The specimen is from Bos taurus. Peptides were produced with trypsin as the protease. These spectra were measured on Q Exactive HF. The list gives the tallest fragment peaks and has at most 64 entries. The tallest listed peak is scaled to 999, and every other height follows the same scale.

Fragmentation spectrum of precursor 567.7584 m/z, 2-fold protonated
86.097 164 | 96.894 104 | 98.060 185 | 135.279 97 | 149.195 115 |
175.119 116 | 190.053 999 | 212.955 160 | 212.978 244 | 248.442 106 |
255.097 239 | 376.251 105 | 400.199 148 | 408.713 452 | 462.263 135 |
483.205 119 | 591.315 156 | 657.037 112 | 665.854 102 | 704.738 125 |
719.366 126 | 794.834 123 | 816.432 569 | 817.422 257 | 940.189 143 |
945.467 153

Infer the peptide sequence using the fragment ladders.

The 2+ precursor ion, m/z 567.7584, has neutral mass 1133.502 Da.

Series: y; read from: C-terminus; start: water plus a proton (19.018):
y1 175.119: +156.101 = R
y? 462.263: +287.144 = a gap that could be C(+71.04) + L/I, or M + R, or T + W
y? 591.315: +129.052 = E
y? 719.366: +128.051 = Q
y? 816.432: +97.066 = P
y? 945.467: +129.035 = E
Taking the last y ion from MH+ leaves 189.04 = M(+15.99) with the terminal +42.01

Partial sequence: (ac)-M(ox)EPQE<gap 287.144>R.

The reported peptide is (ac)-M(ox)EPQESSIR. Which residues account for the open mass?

- SSI: calculated 287.148, observed 287.144
Total: 1133.502 Da calculated, 1133.502 Da from the precursor.

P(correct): 99%
Fragment annotation: 175.12 = y1, 462.26 = y4, 591.32 = y5, 719.37 = y6, 816.43 = y7, 408.71 = y7^2+, 945.47 = y8, 190.05 = b1, 400.20 = y7-NH3^2+, 255.10 = b2-CH4SO, 86.10 = imm(L/I)